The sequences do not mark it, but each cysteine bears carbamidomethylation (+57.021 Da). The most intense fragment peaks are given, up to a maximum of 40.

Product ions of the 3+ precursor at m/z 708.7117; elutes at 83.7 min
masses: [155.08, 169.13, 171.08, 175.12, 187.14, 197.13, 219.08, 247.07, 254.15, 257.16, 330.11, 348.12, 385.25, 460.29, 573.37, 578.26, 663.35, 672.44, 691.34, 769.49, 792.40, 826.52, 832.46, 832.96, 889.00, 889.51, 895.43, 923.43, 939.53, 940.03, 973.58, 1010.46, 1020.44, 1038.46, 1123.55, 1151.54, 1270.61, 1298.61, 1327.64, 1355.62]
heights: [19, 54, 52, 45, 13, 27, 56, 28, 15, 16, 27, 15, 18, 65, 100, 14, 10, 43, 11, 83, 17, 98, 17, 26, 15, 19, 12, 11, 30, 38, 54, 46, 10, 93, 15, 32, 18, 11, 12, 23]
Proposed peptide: DMTIYREEIFGPVLSVVR (99%)
Mods: none
Molecular formula: C96H154N24O28S
Mass error: +2.2 ppm
Explained intensity: 90%
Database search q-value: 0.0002
Protein: methylmalonate-semialdehyde dehydrogenase (CoA acylating) (SAMN04488557_1916, A0A1I7NF76)
Location: 376-393
Stretches of unproven order: D1-M2, Y5-E8, S15-V17
Peak identities:
- 175.12: y1
- 460.29: y4
- 573.37: y5
- 672.44: y6
- 769.49: y7
- 385.25: y7++
- 826.52: y8
- 973.58: y9
- 832.46: y14++
- 889.00: y15++
- 939.53: y16++
- 247.07: b2
- 348.12: b3
- 1038.46: b8
- 1151.54: b9
- 1298.61: b10
- 1355.62: b11
- 257.16: y2-NH3
- 330.11: b3-H2O
- 1020.44: b8-H2O
- 219.08: a2
- 1010.46: a8
- 1123.55: a9
- 1270.61: a10
- 1327.64: a11
- 155.08: int. GP
- 169.13: int. PV-CO
- 197.13: int. PV
- 254.15: int. GPV
- 578.26: int. YREE
- 832.96: y14++ iso1
- 889.51: y15++ iso1
- 940.03: y16++ iso1

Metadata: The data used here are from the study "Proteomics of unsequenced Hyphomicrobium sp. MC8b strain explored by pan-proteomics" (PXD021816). Source organism: Hyphomicrobium sp. MC8b. Differential label-free shotgun proteomics of the unsequenced dichloromethane-degrading bacterium Hyphomicrobium sp. MC8b grown with dichloromethane or methanol as sole carbon source (five biological replicates each in the study), searched against a pan-proteome database of 13 Hyphomicrobium genomes. The aim was to identify proteins needed for dichloromethane degradation, notably the DcmA dehalogenase. Sample details: strain: MC8b; material: cells; medium: mineral minimal medium; time: exponential phase; genome: PRJEB40967. Proteolysis: trypsin. Data acquired on Q Exactive HF.